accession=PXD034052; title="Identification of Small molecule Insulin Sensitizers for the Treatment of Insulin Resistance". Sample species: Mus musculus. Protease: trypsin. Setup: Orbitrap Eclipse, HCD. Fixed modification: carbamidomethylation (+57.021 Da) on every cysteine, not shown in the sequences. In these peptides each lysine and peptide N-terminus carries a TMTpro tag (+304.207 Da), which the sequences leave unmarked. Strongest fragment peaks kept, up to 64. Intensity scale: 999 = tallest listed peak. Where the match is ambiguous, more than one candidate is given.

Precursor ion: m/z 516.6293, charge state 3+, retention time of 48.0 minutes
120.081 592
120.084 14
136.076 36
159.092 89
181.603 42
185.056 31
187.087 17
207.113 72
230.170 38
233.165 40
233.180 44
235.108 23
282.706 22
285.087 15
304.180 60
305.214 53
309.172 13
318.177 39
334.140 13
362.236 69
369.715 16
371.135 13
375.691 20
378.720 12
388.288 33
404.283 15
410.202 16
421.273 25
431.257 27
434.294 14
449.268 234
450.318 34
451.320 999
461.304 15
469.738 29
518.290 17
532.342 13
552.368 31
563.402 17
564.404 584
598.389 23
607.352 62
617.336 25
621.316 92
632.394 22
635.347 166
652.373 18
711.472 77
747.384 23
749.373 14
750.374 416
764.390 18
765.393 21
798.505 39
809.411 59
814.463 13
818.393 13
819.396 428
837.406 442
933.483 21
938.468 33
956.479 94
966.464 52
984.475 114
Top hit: GSWDSFLK
Probability correct: 99%
Not ruled out: -
Mods: only the fixed ones
Chemical formula: C60[13C]14H112N12[15N]4O19
Monoisotopic mass: 1546.8641 Da
Error: +1.3 ppm
Share of listed intensity explained: 83%
Residues whose order the peaks leave open: none
Assigned peaks:
120.081 592 imm. F
120.084 14 ?
136.076 36 ?
159.092 89 imm. W
181.603 42 ?
185.056 31 ?
187.087 17 ?
207.113 72 internal SF-CO
230.170 38 ?
233.165 40 ?
233.180 44 ?
235.108 23 internal SF
282.706 22 y2(2+)
285.087 15 ?
304.180 60 ?
305.214 53 whole tag
309.172 13 ?
318.177 39 ?
334.140 13 ?
362.236 69 b1
369.715 16 ?
371.135 13 ?
375.691 20 ?
378.720 12 ?
388.288 33 ?
404.283 15 ?
410.202 16 ?
421.273 25 a2
431.257 27 b2-H2O
434.294 14 y1-NH3
449.268 234 b2
450.318 34 ?
451.320 999 y1
461.304 15 ?
469.738 29 ?
518.290 17 ?
532.342 13 ?
552.368 31 ?
563.402 17 ?
564.404 584 y2
598.389 23 ?
607.352 62 a3
617.336 25 b3-H2O
621.316 92 ?
632.394 22 ?
635.347 166 b3
652.373 18 ?
711.472 77 y3
747.384 23 ?
749.373 14 ?
750.374 416 b4
764.390 18 ?
765.393 21 ?
798.505 39 y4
809.411 59 a5
814.463 13 ?
818.393 13 ?
819.396 428 b5-H2O
837.406 442 b5
933.483 21 ?
938.468 33 ?
956.479 94 a6
966.464 52 b6-H2O
984.475 114 b6